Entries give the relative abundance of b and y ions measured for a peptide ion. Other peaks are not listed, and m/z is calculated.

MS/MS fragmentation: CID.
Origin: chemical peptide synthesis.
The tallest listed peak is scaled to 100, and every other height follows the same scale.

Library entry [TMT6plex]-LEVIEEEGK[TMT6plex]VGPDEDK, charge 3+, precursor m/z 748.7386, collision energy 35
m/z=262.140 | h=8.0 | annotation=y2; m/z=330.645 | h=2.0 | annotation=y6++; m/z=343.254 | h=10.0 | annotation=b1; m/z=391.182 | h=8.0 | annotation=y3; m/z=472.297 | h=20.0 | annotation=b2
m/z=506.209 | h=4.0 | annotation=y4; m/z=558.809 | h=6.0 | annotation=y8++; m/z=571.365 | h=19.0 | annotation=b3; m/z=587.319 | h=26.0 | annotation=y9++; m/z=603.262 | h=20.0 | annotation=y5
m/z=651.841 | h=22.0 | annotation=y10++; m/z=660.284 | h=41.0 | annotation=y6; m/z=684.449 | h=32.0 | annotation=b4; m/z=716.362 | h=100.0 | annotation=y11++; m/z=759.352 | h=13.0 | annotation=y7
m/z=780.883 | h=3.0 | annotation=y12++; m/z=792.966 | h=69.0 | annotation=b10++; m/z=813.492 | h=31.0 | annotation=b5; m/z=821.477 | h=70.0 | annotation=b11++; m/z=837.425 | h=9.0 | annotation=y13++
m/z=870.003 | h=4.0 | annotation=b12++; m/z=886.959 | h=17.0 | annotation=y14++; m/z=927.517 | h=90.0 | annotation=b13++; m/z=942.535 | h=29.0 | annotation=b6; m/z=951.481 | h=6.0 | annotation=y15++
m/z=992.038 | h=32.0 | annotation=b14++; m/z=1049.551 | h=67.0 | annotation=b15++; m/z=1071.577 | h=24.0 | annotation=b7; m/z=1116.610 | h=2.0 | annotation=y8; m/z=1128.599 | h=7.0 | annotation=b8
m/z=1173.631 | h=5.0 | annotation=y9; m/z=1302.674 | h=2.0 | annotation=y10; m/z=1431.716 | h=1.0 | annotation=y11; m/z=1485.856 | h=3.0 | annotation=b9

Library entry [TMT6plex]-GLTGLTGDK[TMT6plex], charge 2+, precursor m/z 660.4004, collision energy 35
m/z=376.276 | h=100.0 | annotation=y1; m/z=400.276 | h=20.0 | annotation=b2; m/z=501.323 | h=17.0 | annotation=b3; m/z=558.345 | h=16.0 | annotation=b4; m/z=649.372 | h=21.0 | annotation=y4
m/z=671.429 | h=19.0 | annotation=b5; m/z=762.456 | h=8.0 | annotation=y5; m/z=772.477 | h=14.0 | annotation=b6; m/z=819.477 | h=25.0 | annotation=y6; m/z=829.498 | h=4.0 | annotation=b7
m/z=920.525 | h=27.0 | annotation=y7; m/z=944.525 | h=96.0 | annotation=b8; m/z=1033.609 | h=5.0 | annotation=y8

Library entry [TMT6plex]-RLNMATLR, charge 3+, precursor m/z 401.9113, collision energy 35
m/z=175.119 | h=43.0 | annotation=y1; m/z=193.639 | h=8.0 | annotation=b1++; m/z=195.129 | h=1.0 | annotation=y3++; m/z=250.181 | h=2.0 | annotation=b2++; m/z=288.203 | h=13.0 | annotation=y2
m/z=296.168 | h=3.0 | annotation=y5++; m/z=307.203 | h=14.0 | annotation=b3++; m/z=353.189 | h=1.0 | annotation=y6++; m/z=372.723 | h=13.0 | annotation=b4++; m/z=386.271 | h=6.0 | annotation=b1
m/z=389.251 | h=64.0 | annotation=y3; m/z=408.242 | h=9.0 | annotation=b5++; m/z=458.765 | h=100.0 | annotation=b6++; m/z=460.288 | h=71.0 | annotation=y4; m/z=499.355 | h=3.0 | annotation=b2
m/z=515.307 | h=62.0 | annotation=b7++; m/z=591.328 | h=12.0 | annotation=y5; m/z=613.398 | h=1.0 | annotation=b3; m/z=705.371 | h=4.0 | annotation=y6; m/z=815.476 | h=1.0 | annotation=b5
m/z=818.455 | h=2.0 | annotation=y7; m/z=916.524 | h=10.0 | annotation=b6

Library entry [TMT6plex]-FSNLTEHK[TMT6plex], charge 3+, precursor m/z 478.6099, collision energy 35
m/z=257.171 | h=56.0 | annotation=y2++; m/z=321.692 | h=10.0 | annotation=y3++; m/z=372.216 | h=17.0 | annotation=y4++; m/z=376.276 | h=100.0 | annotation=y1; m/z=377.239 | h=17.0 | annotation=b1
m/z=428.758 | h=6.0 | annotation=y5++; m/z=464.271 | h=27.0 | annotation=b2; m/z=485.780 | h=2.0 | annotation=y6++; m/z=513.335 | h=87.0 | annotation=y2; m/z=529.777 | h=47.0 | annotation=b7++
m/z=578.314 | h=22.0 | annotation=b3; m/z=642.377 | h=37.0 | annotation=y3; m/z=691.398 | h=17.0 | annotation=b4; m/z=743.425 | h=18.0 | annotation=y4; m/z=792.445 | h=18.0 | annotation=b5
m/z=856.509 | h=1.0 | annotation=y5; m/z=921.488 | h=30.0 | annotation=b6

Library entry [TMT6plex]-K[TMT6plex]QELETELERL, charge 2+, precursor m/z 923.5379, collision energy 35
m/z=288.203 | h=6.0 | annotation=y2; m/z=417.246 | h=8.0 | annotation=y3; m/z=501.777 | h=1.0 | annotation=y8++; m/z=530.330 | h=27.0 | annotation=y4; m/z=543.832 | h=9.0 | annotation=b5++
m/z=566.298 | h=3.0 | annotation=y9++; m/z=587.428 | h=20.0 | annotation=b1; m/z=594.355 | h=11.0 | annotation=b6++; m/z=630.328 | h=5.0 | annotation=y10++; m/z=659.372 | h=31.0 | annotation=y5
m/z=715.487 | h=33.0 | annotation=b2; m/z=760.420 | h=34.0 | annotation=y6; m/z=779.940 | h=41.0 | annotation=b9++; m/z=844.529 | h=53.0 | annotation=b3; m/z=857.991 | h=100.0 | annotation=b10++
m/z=889.463 | h=11.0 | annotation=y7; m/z=957.613 | h=12.0 | annotation=b4; m/z=1002.547 | h=22.0 | annotation=y8; m/z=1086.656 | h=36.0 | annotation=b5; m/z=1131.589 | h=6.0 | annotation=y9
m/z=1187.704 | h=5.0 | annotation=b6; m/z=1259.648 | h=15.0 | annotation=y10; m/z=1316.746 | h=18.0 | annotation=b7; m/z=1429.830 | h=4.0 | annotation=b8; m/z=1558.873 | h=15.0 | annotation=b9

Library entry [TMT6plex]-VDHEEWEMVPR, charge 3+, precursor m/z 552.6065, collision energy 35
m/z=175.119 | h=4.3 | annotation=y1; m/z=272.172 | h=38.3 | annotation=y2; m/z=291.166 | h=38.3 | annotation=b3++; m/z=316.165 | h=8.5 | annotation=y5++; m/z=329.239 | h=4.3 | annotation=b1
m/z=355.687 | h=85.1 | annotation=b4++; m/z=371.240 | h=29.8 | annotation=y3; m/z=409.205 | h=6.4 | annotation=y6++; m/z=420.208 | h=8.5 | annotation=b5++; m/z=444.266 | h=46.8 | annotation=b2
m/z=502.281 | h=100.0 | annotation=y4; m/z=513.248 | h=51.1 | annotation=b6++; m/z=538.247 | h=76.6 | annotation=y8++; m/z=577.769 | h=93.6 | annotation=b7++; m/z=581.324 | h=61.7 | annotation=b3
m/z=606.777 | h=12.8 | annotation=y9++; m/z=631.323 | h=87.3 | annotation=y5; m/z=692.824 | h=10.6 | annotation=b9++; m/z=710.367 | h=17.0 | annotation=b4; m/z=741.350 | h=2.1 | annotation=b10++
m/z=817.403 | h=87.3 | annotation=y6; m/z=839.410 | h=29.8 | annotation=b5; m/z=946.445 | h=29.8 | annotation=y7; m/z=1075.488 | h=4.3 | annotation=y8

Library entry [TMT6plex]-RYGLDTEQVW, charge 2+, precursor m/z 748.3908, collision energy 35
m/z=304.166 | h=2.0 | annotation=y2; m/z=386.271 | h=3.0 | annotation=b1; m/z=417.737 | h=28.0 | annotation=b5++; m/z=432.224 | h=1.0 | annotation=y3; m/z=468.261 | h=2.0 | annotation=b6++
m/z=532.782 | h=17.0 | annotation=b7++; m/z=549.335 | h=2.0 | annotation=b2; m/z=561.267 | h=2.0 | annotation=y4; m/z=596.812 | h=100.0 | annotation=b8++; m/z=606.356 | h=2.0 | annotation=b3
m/z=646.346 | h=51.0 | annotation=b9++; m/z=662.314 | h=3.0 | annotation=y5; m/z=719.440 | h=12.0 | annotation=b4; m/z=834.467 | h=29.0 | annotation=b5; m/z=935.515 | h=2.0 | annotation=b6
m/z=947.447 | h=1.0 | annotation=y8; m/z=1064.557 | h=7.0 | annotation=b7; m/z=1192.616 | h=10.0 | annotation=b8; m/z=1291.684 | h=5.0 | annotation=b9

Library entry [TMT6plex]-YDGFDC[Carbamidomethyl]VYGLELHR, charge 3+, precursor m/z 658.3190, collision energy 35
m/z=312.178 | h=12.1 | annotation=y2; m/z=334.198 | h=11.0 | annotation=y5++; m/z=362.709 | h=14.3 | annotation=y6++; m/z=393.234 | h=2.2 | annotation=b1; m/z=425.262 | h=25.3 | annotation=y3
m/z=444.240 | h=43.9 | annotation=y7++; m/z=493.775 | h=5.5 | annotation=y8++; m/z=508.260 | h=12.1 | annotation=b2; m/z=554.305 | h=40.6 | annotation=y4; m/z=565.282 | h=18.7 | annotation=b3
m/z=573.790 | h=18.7 | annotation=y9++; m/z=631.303 | h=43.9 | annotation=y10++; m/z=667.389 | h=58.3 | annotation=y5; m/z=704.838 | h=1.1 | annotation=y11++; m/z=712.350 | h=26.4 | annotation=b4
m/z=724.410 | h=92.3 | annotation=y6; m/z=733.348 | h=12.1 | annotation=y12++; m/z=790.862 | h=7.7 | annotation=y13++; m/z=827.377 | h=31.9 | annotation=b5; m/z=887.473 | h=100.0 | annotation=y7
m/z=899.919 | h=17.6 | annotation=b13++; m/z=986.542 | h=8.8 | annotation=y8; m/z=987.408 | h=39.6 | annotation=b6; m/z=1086.476 | h=43.9 | annotation=b7; m/z=1249.540 | h=5.5 | annotation=b8
m/z=1306.561 | h=5.5 | annotation=b9; m/z=1661.772 | h=2.2 | annotation=b12

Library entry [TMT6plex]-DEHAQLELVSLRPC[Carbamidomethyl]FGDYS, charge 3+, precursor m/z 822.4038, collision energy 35
m/z=269.113 | h=2.0 | annotation=y2; m/z=306.153 | h=2.0 | annotation=b3++; m/z=341.672 | h=1.0 | annotation=b4++; m/z=345.197 | h=15.0 | annotation=b1; m/z=405.701 | h=18.0 | annotation=b5++
m/z=441.162 | h=1.0 | annotation=y4; m/z=462.243 | h=16.0 | annotation=b6++; m/z=474.240 | h=3.0 | annotation=b2; m/z=526.764 | h=42.0 | annotation=b7++; m/z=557.753 | h=1.0 | annotation=y9++
m/z=583.306 | h=61.0 | annotation=b8++; m/z=588.230 | h=4.0 | annotation=y5; m/z=601.269 | h=1.0 | annotation=y10++; m/z=611.299 | h=5.0 | annotation=b3; m/z=632.840 | h=29.0 | annotation=b9++
m/z=650.803 | h=1.0 | annotation=y11++; m/z=676.356 | h=17.0 | annotation=b10++; m/z=682.336 | h=6.0 | annotation=b4; m/z=707.345 | h=2.0 | annotation=y12++; m/z=732.898 | h=3.0 | annotation=b11++
m/z=748.261 | h=3.0 | annotation=y6; m/z=771.867 | h=5.0 | annotation=y13++; m/z=810.949 | h=81.0 | annotation=b12++; m/z=828.409 | h=2.0 | annotation=y14++; m/z=845.313 | h=73.0 | annotation=y7
m/z=859.475 | h=4.0 | annotation=b13++; m/z=892.438 | h=1.0 | annotation=y15++; m/z=923.478 | h=4.0 | annotation=b6; m/z=927.956 | h=1.0 | annotation=y16++; m/z=939.491 | h=22.0 | annotation=b14++
m/z=1001.415 | h=35.0 | annotation=y8; m/z=1013.025 | h=33.0 | annotation=b15++; m/z=1041.536 | h=13.0 | annotation=b16++; m/z=1052.521 | h=5.0 | annotation=b7; m/z=1061.007 | h=18.0 | annotation=y18++
m/z=1099.049 | h=100.0 | annotation=b17++; m/z=1114.499 | h=12.0 | annotation=y9; m/z=1165.605 | h=2.0 | annotation=b8; m/z=1180.581 | h=4.0 | annotation=b18++; m/z=1201.531 | h=30.0 | annotation=y10
m/z=1264.673 | h=2.0 | annotation=b9; m/z=1300.599 | h=11.0 | annotation=y11; m/z=1413.683 | h=3.0 | annotation=y12; m/z=1542.726 | h=2.0 | annotation=y13; m/z=1655.810 | h=1.0 | annotation=y14

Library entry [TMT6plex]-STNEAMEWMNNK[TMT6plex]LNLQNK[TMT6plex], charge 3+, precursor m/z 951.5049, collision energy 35
m/z=317.202 | h=5.0 | annotation=b1; m/z=376.276 | h=28.8 | annotation=y1; m/z=418.250 | h=3.8 | annotation=b2; m/z=490.319 | h=20.0 | annotation=y2; m/z=532.293 | h=12.5 | annotation=b3
m/z=618.377 | h=28.8 | annotation=y3; m/z=658.427 | h=20.0 | annotation=y7++; m/z=661.335 | h=35.0 | annotation=b4; m/z=715.448 | h=22.5 | annotation=y8++; m/z=731.461 | h=27.5 | annotation=y4
m/z=732.373 | h=38.7 | annotation=b5; m/z=772.470 | h=35.0 | annotation=y9++; m/z=837.990 | h=32.5 | annotation=y10++; m/z=845.504 | h=56.2 | annotation=y5; m/z=863.413 | h=26.2 | annotation=b6
m/z=931.030 | h=100.0 | annotation=y11++; m/z=958.588 | h=17.5 | annotation=y6; m/z=992.456 | h=63.8 | annotation=b7; m/z=995.551 | h=26.2 | annotation=y12++; m/z=1004.505 | h=40.0 | annotation=b13++
m/z=1061.527 | h=61.2 | annotation=b14++; m/z=1096.590 | h=51.3 | annotation=y14++; m/z=1118.069 | h=37.5 | annotation=b15++; m/z=1161.111 | h=7.5 | annotation=y15++; m/z=1178.535 | h=17.5 | annotation=b8
m/z=1182.098 | h=23.8 | annotation=b16++; m/z=1218.132 | h=7.5 | annotation=y16++; m/z=1239.120 | h=40.0 | annotation=b17++; m/z=1268.656 | h=17.5 | annotation=y17++; m/z=1309.575 | h=13.7 | annotation=b9
m/z=1315.846 | h=11.2 | annotation=y7; m/z=1423.618 | h=11.2 | annotation=b10; m/z=1429.889 | h=6.2 | annotation=y8; m/z=1537.661 | h=6.2 | annotation=b11; m/z=1543.932 | h=8.8 | annotation=y9
m/z=1674.973 | h=3.8 | annotation=y10

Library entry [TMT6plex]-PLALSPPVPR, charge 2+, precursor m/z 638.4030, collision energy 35
m/z=272.172 | h=11.0 | annotation=y2; m/z=283.176 | h=1.0 | annotation=y5++; m/z=326.692 | h=2.0 | annotation=y6++; m/z=327.223 | h=2.0 | annotation=b1; m/z=371.240 | h=4.0 | annotation=y3
m/z=440.307 | h=41.0 | annotation=b2; m/z=468.293 | h=8.0 | annotation=y4; m/z=475.295 | h=4.0 | annotation=y9++; m/z=511.344 | h=79.0 | annotation=b3; m/z=565.346 | h=85.0 | annotation=y5
m/z=652.378 | h=62.0 | annotation=y6; m/z=711.460 | h=100.0 | annotation=b5; m/z=765.462 | h=66.0 | annotation=y7; m/z=808.513 | h=6.0 | annotation=b6; m/z=836.499 | h=65.0 | annotation=y8
m/z=905.566 | h=2.0 | annotation=b7; m/z=949.583 | h=23.0 | annotation=y9; m/z=1004.634 | h=43.0 | annotation=b8; m/z=1101.687 | h=6.0 | annotation=b9